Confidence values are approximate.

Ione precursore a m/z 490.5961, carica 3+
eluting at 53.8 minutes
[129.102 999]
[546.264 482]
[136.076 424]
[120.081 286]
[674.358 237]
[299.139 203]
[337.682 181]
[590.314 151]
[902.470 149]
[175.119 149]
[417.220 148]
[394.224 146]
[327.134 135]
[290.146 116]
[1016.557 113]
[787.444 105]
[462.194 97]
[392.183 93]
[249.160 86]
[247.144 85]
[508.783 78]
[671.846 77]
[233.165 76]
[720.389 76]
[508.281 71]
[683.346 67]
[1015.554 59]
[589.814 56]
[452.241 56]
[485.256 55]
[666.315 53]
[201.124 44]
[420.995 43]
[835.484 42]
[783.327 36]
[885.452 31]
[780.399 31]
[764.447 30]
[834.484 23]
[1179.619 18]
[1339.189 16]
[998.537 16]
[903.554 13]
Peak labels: 175.12 is y(1) +R, 417.22 is y(3) +NQ, 546.26 is y(4) +E, 674.36 is y(5) +K, 337.68 is y(5)^2, 787.44 is y(6) +L, 394.22 is y(6)^2, 902.47 is y(7) +D, 1015.55 is y(8) +L, 508.28 is y(8)^2, 589.81 is y(9)^2 +Y, 683.35 is b(5), 885.45 is y(7)-NH3, 666.32 is b(5)-NH3, 299.14 is internal YY-CO, 327.13 is internal YY, 392.18 is internal YLD, 136.08 is imm Y, 508.78 is y(8)^2 isotope
What it could be: {"KYYLDLKENQR": 0.99}
Mods: none
Elemental formula: C66H104N18O20
Mass error: -0.7 ppm
Explained intensity: 53%
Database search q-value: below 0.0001
Order not shown by the fragments: K1-Y2, N9-Q10

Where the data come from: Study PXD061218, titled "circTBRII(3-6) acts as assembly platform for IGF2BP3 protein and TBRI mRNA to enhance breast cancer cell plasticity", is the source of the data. The sample analysed here came from Homo sapiens. Proteolysis: trypsin. Fragmentation: HCD; instrument: Orbitrap Exploris 480.